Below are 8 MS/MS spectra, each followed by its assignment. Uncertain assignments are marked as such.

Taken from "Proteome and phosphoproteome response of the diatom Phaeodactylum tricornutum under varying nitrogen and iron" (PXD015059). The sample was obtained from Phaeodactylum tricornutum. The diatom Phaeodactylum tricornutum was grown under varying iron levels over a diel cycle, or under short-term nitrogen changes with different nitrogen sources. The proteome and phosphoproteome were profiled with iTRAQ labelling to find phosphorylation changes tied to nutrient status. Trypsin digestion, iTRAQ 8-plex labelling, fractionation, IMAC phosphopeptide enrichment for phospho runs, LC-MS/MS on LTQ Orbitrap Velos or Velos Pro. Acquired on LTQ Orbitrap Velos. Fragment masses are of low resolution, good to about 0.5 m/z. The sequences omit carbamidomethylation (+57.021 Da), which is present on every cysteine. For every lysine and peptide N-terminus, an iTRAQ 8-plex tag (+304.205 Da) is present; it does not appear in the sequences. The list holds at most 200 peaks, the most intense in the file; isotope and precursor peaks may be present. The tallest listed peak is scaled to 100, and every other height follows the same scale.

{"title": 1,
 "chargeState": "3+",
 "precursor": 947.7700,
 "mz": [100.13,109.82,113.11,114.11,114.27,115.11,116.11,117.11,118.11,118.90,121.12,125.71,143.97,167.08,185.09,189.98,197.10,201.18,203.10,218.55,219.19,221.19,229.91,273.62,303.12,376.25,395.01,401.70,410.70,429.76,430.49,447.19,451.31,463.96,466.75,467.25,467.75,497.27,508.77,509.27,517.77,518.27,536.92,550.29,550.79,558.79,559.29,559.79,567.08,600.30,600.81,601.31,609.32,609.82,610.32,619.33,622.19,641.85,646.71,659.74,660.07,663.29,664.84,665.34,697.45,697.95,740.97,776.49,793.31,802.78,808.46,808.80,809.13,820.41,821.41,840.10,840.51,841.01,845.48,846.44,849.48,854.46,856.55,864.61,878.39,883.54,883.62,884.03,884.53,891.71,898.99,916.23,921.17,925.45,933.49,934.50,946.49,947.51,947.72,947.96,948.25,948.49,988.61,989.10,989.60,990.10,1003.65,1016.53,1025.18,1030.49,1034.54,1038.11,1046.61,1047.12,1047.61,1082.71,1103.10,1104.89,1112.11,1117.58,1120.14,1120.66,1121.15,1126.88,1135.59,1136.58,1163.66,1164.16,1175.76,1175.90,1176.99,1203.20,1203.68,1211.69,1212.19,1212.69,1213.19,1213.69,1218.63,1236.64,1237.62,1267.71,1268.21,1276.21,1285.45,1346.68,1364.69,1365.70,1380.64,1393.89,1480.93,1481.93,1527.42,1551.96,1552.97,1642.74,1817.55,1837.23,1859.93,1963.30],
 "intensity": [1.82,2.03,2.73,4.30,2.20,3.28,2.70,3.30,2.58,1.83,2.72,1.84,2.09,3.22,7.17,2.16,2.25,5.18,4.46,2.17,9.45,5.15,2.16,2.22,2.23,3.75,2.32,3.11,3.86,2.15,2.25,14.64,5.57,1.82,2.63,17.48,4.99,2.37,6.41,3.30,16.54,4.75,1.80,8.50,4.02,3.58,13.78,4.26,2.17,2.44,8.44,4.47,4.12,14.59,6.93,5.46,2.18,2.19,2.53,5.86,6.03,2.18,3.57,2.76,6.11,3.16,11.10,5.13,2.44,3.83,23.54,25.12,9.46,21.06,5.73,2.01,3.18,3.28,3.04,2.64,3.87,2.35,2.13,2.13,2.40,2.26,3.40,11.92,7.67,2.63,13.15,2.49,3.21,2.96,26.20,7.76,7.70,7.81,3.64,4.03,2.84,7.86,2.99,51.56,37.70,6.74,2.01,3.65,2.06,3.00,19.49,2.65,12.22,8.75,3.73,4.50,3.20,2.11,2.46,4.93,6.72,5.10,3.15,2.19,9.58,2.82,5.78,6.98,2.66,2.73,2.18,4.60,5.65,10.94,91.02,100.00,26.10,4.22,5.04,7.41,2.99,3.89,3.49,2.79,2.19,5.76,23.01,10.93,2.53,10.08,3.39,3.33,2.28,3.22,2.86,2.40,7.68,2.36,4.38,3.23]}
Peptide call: ISMDKVHSNCT[Phospho]DM[Oxidation]S[Phospho]K (0.45) or ISM[Oxidation]DKVHSNCT[Phospho]DMS[Phospho]K (0.35) or ISM[Oxidation]DKVHS[Phospho]NCTDMS[Phospho]K (0.05)
Positional isomers that this scan does not fully resolve.
Fragment assignments (top candidate):
* 451.31 = y1
* 600.30 = y2-H2O
* 808.80 = y14 3+
* 989.60 = b12-H3PO4 2+
* 1212.69 = y14 2+

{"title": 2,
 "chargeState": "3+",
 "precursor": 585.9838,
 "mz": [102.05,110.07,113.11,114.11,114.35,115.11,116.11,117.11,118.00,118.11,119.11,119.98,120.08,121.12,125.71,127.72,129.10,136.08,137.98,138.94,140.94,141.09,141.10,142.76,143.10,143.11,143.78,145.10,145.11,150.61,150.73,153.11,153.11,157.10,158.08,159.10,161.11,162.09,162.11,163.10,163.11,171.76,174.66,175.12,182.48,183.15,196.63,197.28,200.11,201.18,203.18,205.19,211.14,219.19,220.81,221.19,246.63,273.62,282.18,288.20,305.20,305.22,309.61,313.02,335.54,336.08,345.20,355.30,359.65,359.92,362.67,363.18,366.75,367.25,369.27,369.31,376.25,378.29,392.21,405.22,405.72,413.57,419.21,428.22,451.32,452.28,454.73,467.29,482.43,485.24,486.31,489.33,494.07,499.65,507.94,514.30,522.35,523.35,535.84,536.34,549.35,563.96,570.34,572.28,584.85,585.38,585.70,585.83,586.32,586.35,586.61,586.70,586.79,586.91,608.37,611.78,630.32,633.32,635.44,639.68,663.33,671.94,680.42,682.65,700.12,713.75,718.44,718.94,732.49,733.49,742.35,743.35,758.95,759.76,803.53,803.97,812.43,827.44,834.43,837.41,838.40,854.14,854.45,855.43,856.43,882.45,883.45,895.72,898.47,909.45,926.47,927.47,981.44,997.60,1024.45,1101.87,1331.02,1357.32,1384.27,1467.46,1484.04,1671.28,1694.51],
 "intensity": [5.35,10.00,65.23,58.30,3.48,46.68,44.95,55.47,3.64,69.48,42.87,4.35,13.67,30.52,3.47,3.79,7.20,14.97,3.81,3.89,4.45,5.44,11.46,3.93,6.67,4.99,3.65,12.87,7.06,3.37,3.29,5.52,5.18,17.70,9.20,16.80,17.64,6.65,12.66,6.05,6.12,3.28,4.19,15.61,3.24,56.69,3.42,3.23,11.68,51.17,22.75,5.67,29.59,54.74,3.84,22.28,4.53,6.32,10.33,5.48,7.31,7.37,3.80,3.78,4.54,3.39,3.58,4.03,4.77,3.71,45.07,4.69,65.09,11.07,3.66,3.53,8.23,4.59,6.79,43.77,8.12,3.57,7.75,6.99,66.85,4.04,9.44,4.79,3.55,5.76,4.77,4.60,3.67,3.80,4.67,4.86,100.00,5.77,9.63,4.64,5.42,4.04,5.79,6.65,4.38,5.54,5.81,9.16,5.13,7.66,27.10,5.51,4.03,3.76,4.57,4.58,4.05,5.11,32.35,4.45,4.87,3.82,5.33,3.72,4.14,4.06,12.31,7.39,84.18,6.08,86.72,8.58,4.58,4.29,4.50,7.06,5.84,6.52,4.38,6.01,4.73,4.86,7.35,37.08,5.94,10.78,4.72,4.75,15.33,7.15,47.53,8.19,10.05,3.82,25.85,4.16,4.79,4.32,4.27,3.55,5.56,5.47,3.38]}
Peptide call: PTTT[Phospho]PAAPIFSLR (0.60) or PTT[Phospho]TPAAPIFSLR (0.25) or PT[Phospho]TTPAAPIFSLR (0.15)
Positional isomers that this scan does not fully resolve.
Fragment assignments (top candidate):
* 145.10 = y2 2+
* 157.10 = y1-H2O
* 175.12 = y1
* 288.20 = y2
* 366.75 = y6 2+
* 522.35 = y4
* 523.35 = y4 13C
* 635.44 = y5
* 732.49 = y6
* 733.49 = y6 13C
* 742.35 = b12-H3PO4 2+
* 803.53 = y7
* 855.43 = b6-H3PO4
* 856.43 = b6-H3PO4 13C
* 882.45 = b5
* 883.45 = b5 13C
* 926.47 = b7-H3PO4
* 927.47 = b7-H3PO4 13C
* 1024.45 = b7

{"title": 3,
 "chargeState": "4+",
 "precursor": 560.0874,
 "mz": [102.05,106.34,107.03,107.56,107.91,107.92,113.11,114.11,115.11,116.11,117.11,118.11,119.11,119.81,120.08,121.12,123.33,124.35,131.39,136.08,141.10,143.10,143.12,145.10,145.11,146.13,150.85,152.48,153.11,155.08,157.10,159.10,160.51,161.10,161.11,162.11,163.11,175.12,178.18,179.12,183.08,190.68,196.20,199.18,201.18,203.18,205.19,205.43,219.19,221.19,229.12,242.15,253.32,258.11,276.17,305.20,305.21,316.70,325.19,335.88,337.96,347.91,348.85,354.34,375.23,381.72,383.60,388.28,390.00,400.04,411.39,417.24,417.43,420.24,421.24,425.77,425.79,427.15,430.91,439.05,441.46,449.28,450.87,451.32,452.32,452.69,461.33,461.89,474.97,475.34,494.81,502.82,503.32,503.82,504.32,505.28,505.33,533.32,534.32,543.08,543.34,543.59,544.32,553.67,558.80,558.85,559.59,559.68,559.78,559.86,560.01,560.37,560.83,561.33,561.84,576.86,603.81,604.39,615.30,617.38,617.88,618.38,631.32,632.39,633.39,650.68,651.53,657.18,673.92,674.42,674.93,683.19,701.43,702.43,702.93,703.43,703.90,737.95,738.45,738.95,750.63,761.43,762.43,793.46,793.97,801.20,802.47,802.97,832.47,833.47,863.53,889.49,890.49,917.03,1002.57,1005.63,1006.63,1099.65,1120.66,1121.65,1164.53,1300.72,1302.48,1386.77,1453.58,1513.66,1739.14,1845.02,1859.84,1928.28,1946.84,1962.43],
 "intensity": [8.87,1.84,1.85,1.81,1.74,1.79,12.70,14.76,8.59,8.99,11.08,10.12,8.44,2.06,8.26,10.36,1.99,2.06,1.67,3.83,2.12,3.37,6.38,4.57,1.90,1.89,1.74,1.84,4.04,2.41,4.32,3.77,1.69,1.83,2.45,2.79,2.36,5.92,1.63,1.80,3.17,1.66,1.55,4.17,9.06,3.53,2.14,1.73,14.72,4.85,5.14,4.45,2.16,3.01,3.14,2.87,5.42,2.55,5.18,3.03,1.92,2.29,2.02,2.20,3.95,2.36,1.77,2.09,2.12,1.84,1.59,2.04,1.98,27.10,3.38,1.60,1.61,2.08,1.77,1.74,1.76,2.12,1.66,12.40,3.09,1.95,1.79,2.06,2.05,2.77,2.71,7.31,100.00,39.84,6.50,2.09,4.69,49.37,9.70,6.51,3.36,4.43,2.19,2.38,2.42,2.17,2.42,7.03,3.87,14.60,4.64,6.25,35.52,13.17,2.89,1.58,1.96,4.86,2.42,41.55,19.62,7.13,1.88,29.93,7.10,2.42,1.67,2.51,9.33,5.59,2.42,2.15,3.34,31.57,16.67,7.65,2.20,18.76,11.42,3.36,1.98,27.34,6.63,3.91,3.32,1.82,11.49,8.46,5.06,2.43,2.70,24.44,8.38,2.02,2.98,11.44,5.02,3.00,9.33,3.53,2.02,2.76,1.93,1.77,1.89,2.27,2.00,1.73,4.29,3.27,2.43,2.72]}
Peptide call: no peptide assigned

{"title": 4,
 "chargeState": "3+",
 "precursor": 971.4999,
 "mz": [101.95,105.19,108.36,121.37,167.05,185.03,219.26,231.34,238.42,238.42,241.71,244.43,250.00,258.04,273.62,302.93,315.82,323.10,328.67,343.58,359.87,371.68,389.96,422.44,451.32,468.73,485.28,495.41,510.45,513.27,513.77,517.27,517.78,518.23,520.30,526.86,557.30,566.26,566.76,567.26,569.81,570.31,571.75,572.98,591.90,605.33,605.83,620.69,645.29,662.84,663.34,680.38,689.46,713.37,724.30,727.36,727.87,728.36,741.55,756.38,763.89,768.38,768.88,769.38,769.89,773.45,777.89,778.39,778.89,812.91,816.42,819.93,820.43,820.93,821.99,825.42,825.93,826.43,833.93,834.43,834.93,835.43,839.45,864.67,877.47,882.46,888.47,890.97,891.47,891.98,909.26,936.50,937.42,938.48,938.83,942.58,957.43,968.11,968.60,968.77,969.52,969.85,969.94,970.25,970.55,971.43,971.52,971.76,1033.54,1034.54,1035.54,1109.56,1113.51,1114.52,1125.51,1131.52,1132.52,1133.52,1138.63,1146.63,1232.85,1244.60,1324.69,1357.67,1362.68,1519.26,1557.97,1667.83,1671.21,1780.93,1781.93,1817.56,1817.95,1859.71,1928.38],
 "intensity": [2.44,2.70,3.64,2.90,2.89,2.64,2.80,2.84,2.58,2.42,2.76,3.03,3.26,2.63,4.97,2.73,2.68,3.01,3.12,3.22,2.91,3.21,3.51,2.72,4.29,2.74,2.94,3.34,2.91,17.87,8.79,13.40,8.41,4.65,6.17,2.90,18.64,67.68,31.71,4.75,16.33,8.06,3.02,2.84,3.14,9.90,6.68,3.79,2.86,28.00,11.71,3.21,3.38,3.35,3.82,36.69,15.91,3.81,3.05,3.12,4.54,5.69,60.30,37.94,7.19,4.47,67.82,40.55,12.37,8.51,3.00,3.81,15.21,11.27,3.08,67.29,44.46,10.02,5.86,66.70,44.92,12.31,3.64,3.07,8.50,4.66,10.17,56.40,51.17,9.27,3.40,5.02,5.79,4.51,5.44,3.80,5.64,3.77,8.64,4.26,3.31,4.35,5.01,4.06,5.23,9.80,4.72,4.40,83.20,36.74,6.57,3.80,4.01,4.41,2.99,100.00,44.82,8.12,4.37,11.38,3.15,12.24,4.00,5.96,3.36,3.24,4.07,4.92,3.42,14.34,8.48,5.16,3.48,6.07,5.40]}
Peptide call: TVPKPM[Oxidation]T[Phospho]PPLHS[Phospho]LYDK (0.35) or TVPKPM[Oxidation]T[Phospho]PPLHSLY[Phospho]DK (0.30) or TVPKP[Oxidation]MT[Phospho]PPLHS[Phospho]LYDK (0.20)
Positional isomers that this scan does not fully resolve.
Fragment assignments (top candidate):
* 451.32 = y1
* 517.78 = b4 2+
* 566.26 = y2
* 566.76 = b5 2+
* 727.36 = y9 2+
* 768.88 = y10-H3PO4 2+
* 778.39 = b9-H3PO4 2+
* 825.42 = y4-NH3
* 834.93 = b10-H3PO4 2+
* 891.47 = y11 2+
* 1131.52 = b5
* 1132.52 = b5 13C
* 1146.63 = y6
* 1780.93 = y12-H3PO4
* 1781.93 = y12-H3PO4 13C

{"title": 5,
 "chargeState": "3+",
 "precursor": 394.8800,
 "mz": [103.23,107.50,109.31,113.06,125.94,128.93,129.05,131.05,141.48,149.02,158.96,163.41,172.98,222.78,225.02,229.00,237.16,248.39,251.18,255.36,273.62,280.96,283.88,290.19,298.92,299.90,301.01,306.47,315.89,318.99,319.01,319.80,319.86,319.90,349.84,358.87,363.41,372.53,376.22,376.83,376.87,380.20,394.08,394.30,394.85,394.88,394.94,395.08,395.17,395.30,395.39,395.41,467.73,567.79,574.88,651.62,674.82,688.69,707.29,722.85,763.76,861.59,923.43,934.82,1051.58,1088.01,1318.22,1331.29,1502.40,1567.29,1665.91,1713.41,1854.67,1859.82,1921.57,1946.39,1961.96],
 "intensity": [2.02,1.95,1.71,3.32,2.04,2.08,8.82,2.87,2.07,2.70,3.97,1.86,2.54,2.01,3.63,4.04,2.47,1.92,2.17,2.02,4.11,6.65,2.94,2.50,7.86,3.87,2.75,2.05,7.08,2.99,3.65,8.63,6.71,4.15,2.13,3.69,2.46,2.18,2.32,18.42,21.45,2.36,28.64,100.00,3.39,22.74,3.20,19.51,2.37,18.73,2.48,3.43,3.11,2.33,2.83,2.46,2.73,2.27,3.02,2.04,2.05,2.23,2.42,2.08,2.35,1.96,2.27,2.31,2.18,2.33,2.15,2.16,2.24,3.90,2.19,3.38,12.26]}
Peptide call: no peptide assigned

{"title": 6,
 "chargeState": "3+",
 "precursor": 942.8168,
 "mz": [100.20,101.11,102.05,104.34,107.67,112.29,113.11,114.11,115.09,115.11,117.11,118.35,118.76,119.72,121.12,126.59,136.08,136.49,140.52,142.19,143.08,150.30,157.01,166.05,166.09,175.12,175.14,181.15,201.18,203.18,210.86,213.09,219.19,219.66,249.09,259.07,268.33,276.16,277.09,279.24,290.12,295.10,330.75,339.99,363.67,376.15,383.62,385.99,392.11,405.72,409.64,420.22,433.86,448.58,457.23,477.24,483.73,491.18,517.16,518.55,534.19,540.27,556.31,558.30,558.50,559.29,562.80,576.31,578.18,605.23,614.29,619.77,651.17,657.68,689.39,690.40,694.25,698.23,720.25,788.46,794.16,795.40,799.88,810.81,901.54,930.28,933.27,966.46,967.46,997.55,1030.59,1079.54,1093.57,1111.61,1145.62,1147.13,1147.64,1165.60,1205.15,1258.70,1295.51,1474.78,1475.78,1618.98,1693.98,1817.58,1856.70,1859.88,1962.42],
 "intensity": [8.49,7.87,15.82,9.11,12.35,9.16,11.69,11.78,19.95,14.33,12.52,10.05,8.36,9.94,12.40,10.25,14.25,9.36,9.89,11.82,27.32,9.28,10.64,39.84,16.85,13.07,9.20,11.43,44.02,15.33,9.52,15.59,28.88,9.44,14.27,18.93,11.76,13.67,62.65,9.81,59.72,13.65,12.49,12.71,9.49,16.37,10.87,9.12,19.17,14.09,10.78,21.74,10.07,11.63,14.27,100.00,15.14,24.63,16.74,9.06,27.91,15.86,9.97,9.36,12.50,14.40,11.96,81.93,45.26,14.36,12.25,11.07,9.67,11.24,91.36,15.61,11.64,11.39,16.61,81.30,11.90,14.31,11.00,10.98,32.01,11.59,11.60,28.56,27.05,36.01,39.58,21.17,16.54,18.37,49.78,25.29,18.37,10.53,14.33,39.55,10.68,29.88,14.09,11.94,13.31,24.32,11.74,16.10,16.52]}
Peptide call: TAVYVGAT[Phospho]FP[Oxidation]NLP[Oxidation]IKDEDR (0.65) or TAVY[Phospho]VGATFP[Oxidation]NLP[Oxidation]IKDEDR (0.30)
Positional isomers that this scan does not fully resolve.
Fragment assignments (top candidate):
* 136.08 = imm. Y
* 175.12 = y1
* 290.12 = y2
* 477.24 = b2
* 483.73 = y5 2+ or b7 2+
* 517.16 = y4-NH3
* 534.19 = y4
* 540.27 = y6 2+
* 558.30 = b3-H2O
* 576.31 = b3
* 966.46 = y5 or b7
* 1079.54 = y6
* 1147.13 = b15 2+

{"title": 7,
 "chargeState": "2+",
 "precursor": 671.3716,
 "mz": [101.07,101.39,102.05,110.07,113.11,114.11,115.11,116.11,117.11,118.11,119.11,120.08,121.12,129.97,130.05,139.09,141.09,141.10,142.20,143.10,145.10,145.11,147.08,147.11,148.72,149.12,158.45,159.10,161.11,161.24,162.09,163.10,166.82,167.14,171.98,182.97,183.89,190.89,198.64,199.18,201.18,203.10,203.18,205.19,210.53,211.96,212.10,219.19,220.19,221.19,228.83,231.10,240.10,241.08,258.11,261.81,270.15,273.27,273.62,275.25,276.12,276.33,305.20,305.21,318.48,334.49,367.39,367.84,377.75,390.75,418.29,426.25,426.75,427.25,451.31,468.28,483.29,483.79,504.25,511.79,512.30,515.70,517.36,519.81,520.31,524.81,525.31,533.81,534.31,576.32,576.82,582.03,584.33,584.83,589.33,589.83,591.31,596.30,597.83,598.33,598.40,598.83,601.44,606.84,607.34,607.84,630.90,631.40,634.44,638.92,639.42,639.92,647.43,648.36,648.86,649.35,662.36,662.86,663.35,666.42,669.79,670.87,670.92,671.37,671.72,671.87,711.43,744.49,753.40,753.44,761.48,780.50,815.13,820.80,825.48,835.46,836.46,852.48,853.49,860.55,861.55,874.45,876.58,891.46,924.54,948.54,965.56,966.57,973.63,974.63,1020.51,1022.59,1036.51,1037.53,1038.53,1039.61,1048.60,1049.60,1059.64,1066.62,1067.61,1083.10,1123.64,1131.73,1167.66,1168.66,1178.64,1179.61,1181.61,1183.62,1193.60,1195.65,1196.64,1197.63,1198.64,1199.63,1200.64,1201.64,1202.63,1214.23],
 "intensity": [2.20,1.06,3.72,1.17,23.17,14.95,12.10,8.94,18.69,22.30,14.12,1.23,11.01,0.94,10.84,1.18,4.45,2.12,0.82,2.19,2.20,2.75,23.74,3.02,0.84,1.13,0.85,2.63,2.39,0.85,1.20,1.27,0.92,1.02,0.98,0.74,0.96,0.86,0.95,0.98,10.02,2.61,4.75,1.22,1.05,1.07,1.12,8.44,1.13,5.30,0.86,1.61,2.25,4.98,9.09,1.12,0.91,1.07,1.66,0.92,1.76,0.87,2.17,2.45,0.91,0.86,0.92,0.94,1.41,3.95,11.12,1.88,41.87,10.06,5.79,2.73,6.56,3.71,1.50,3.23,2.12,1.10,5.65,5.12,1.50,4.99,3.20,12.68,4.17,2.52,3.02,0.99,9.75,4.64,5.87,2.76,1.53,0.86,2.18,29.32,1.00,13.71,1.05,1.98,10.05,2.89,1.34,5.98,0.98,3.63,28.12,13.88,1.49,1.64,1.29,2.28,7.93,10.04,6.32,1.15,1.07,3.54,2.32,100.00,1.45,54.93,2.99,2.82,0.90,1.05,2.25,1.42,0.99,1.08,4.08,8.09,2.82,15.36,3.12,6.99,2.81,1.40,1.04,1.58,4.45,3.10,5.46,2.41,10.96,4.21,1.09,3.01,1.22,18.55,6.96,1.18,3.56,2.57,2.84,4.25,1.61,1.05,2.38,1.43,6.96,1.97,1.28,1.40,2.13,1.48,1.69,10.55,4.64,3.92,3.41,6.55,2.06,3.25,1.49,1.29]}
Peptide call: unknown

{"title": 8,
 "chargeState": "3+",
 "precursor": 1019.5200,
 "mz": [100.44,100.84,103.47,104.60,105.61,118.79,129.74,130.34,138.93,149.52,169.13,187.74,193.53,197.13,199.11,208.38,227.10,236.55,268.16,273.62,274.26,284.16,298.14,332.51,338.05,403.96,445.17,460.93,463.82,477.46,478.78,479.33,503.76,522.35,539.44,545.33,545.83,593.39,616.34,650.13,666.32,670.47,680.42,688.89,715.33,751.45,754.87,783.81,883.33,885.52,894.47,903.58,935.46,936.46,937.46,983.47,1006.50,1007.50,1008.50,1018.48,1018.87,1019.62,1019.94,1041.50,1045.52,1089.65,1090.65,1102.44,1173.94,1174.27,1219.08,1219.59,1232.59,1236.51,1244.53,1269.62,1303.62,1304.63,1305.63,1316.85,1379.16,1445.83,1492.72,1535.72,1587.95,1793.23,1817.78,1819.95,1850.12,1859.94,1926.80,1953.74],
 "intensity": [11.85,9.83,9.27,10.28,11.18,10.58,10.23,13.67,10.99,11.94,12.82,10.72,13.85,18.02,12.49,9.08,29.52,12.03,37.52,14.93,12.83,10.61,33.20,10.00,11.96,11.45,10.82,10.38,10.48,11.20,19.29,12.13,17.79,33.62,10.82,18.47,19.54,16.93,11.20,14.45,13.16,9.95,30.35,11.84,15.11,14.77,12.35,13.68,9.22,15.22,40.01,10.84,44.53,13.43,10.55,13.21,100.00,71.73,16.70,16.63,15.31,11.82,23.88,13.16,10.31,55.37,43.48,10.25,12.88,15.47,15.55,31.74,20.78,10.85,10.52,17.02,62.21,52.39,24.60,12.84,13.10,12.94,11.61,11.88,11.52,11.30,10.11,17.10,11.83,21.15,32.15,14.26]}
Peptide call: no peptide assigned